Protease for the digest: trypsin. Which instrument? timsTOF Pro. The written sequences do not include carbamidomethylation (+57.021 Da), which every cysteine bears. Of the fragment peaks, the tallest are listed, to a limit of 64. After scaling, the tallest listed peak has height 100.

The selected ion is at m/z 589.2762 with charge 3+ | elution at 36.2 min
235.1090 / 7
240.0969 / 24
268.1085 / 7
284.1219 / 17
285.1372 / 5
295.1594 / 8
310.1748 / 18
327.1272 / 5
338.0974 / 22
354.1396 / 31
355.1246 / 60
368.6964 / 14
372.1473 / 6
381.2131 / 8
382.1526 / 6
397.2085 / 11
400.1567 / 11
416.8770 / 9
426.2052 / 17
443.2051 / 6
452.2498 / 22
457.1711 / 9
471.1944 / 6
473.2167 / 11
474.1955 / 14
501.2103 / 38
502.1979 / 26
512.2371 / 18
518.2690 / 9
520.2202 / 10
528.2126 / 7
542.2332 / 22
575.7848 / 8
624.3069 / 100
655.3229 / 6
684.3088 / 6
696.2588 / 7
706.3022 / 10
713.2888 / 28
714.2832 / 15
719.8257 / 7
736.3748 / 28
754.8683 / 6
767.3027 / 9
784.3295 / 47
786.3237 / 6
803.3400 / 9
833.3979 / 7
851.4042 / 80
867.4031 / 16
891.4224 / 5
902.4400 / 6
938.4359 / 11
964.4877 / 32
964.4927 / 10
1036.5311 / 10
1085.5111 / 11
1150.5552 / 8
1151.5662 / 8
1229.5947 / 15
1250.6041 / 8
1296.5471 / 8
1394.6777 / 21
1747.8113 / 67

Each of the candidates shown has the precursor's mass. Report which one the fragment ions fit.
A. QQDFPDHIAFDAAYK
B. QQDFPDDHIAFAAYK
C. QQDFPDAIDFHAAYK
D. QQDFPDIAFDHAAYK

Candidate C.

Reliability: 99%
Peaks accounted for: y2 (310.1748) | y3 (381.2131) | y4 (452.2498) | y5²⁺ (295.1594) | y6 (736.3748) | y6²⁺ (368.6964) | y7 (851.4042) | y7²⁺ (426.2052) | y8 (964.4877) | y9²⁺ (518.2690) | y10 (1150.5552) | y10²⁺ (575.7848) | y11²⁺ (624.3069) | y12 (1394.6777) | b3 (372.1473) | y7-H2O (833.3979) | y11-H2O (1229.5947) | b2-NH3 (240.0969) | b3-H2O (354.1396) | b3-NH3 (355.1246) | b4-H2O (501.2103) | b4-NH3 (502.1979) | b6-H2O (713.2888) | b6-NH3 (714.2832) | b7-H2O (784.3295) | b11-H2O (1296.5471) | b12-H2O²⁺ (684.3088) | b13-H2O²⁺ (719.8257) | AY internal (235.1090) | PDA internal (284.1219) | PDAI internal (397.2085) | HAAY internal (443.2051) | PDAID internal (512.2371) | y10+i (1151.5662)